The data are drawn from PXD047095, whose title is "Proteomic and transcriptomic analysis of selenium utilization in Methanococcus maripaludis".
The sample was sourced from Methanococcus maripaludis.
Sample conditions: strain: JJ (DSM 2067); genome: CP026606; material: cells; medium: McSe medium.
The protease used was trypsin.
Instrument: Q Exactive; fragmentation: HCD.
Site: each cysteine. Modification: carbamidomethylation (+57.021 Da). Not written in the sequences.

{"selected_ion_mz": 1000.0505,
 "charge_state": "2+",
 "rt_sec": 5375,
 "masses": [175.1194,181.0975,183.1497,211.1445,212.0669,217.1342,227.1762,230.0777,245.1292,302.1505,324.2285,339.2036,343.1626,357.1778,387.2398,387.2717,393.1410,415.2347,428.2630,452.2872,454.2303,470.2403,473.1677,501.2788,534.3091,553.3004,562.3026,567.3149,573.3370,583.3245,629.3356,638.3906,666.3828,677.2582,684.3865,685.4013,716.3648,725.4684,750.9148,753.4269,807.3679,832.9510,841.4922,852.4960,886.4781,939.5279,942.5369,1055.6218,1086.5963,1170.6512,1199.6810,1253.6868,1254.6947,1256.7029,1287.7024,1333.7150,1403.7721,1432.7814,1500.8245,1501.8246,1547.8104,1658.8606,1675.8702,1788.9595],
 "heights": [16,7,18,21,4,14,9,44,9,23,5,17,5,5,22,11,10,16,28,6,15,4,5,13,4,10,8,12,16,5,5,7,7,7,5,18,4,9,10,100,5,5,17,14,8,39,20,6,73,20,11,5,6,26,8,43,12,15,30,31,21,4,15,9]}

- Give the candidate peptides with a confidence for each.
  LPIQDVYS[+27.9949]ITGVGTVPVGR [high, 90%]

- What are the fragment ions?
  y1	175.12
y4	428.26
y7	685.40
y9	841.49
y10	942.54
y11	1055.62
y12	1170.65
y13	1333.72
y14	1432.78
y15	1547.81
y16	1675.87
y17	1788.96
b2	211.14
b3	324.23
b4	452.29
b5	567.31
b6	666.38
a2	183.15
a6	638.39
internal PIQ	339.20
internal QDV	343.16
internal IQD	357.18
internal PIQD	454.23
internal PIQDV	553.30
internal PIQDVY	716.36